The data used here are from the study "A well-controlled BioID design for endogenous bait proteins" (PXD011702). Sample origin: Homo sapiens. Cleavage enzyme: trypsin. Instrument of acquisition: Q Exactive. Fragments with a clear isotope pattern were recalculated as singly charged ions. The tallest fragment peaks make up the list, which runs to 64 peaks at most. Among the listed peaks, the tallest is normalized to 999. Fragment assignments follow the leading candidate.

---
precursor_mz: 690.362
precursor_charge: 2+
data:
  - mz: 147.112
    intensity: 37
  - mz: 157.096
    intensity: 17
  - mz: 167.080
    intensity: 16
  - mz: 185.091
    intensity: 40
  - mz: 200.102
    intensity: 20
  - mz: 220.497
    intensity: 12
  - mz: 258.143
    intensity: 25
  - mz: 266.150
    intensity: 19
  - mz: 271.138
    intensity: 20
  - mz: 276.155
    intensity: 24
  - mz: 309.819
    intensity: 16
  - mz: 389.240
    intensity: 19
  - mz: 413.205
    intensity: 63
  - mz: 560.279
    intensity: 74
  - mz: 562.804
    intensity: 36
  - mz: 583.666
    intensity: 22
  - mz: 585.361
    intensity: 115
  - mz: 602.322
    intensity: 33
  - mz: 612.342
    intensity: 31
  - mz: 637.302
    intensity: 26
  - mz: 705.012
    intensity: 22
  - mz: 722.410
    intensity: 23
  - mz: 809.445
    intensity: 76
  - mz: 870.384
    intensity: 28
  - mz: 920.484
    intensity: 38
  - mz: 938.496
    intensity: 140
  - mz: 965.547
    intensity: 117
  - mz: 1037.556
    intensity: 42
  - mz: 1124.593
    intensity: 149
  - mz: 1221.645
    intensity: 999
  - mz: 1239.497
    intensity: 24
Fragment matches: 147.11 y1, 157.10 internal PS-CO, 167.08 internal PS-H2O, 185.09 internal PS, 258.14 y2-H2O, 276.16 y2, 389.24 y3, 413.21 internal PSVE, 562.80 y10^2, 585.36 y5, 602.32 y11-H2O^2, 722.41 y6, 809.45 y7, 920.48 y8-H2O, 938.50 y8, 1037.56 y9, 1124.59 y10, 1221.65 y11
Candidate peptides:
- SAPSVESHPVLEK - confident, 99%
Molecular formula: C60H98N16O21
Intensity explained: 81%
Backbone bonds with an ion: 10 of 12
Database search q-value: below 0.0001
Precursor neutral mass: 1378.709 Da
Order not shown by the fragments: S1-A2, P9-V10